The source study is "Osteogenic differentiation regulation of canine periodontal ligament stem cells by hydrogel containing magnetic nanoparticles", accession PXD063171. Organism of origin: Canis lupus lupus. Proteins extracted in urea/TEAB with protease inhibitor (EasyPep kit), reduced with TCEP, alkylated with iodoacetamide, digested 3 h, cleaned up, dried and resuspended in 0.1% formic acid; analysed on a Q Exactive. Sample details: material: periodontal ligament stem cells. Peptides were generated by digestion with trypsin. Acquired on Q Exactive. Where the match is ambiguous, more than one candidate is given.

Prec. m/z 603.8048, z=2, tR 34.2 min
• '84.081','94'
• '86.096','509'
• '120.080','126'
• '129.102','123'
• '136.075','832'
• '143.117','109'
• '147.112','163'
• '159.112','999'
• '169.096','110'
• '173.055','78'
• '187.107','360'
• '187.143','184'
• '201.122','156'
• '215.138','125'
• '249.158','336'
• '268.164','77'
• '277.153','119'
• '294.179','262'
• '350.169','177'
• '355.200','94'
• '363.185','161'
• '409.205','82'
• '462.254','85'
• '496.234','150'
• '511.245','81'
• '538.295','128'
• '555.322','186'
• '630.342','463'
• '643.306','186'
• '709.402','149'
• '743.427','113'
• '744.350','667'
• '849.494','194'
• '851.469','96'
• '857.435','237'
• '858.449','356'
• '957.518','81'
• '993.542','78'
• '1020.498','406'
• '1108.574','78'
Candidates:
1. SVYITFSDFK - 99%
Modifications: none
Molecular formula: C58H83N11O17
Error: -1.5 ppm
Explained intensity: 66%
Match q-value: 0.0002
Protein match: Scavenger receptor class B member 2 (SCARB2, A0A8C0TQJ6)
Residues the ladder does not order: S1-V2
Fragment assignments:
- a2, 159.112
- immonium Y, 136.075
- y6, 744.350
- immonium L/I, 86.096
- y8, 1020.498
- b2, 187.107
- y2, 294.179
- y7, 857.435
- y5, 643.306
- int(IT-CO), 187.143
- b3, 350.169
- y1, 147.112
- y4, 496.234
- immonium F, 120.080
- int(IT), 215.138
- y1-H2O, 129.102
- y2-NH3, 277.153
- b2-H2O, 169.096
- immonium K-NH3, 84.081
- y3, 409.205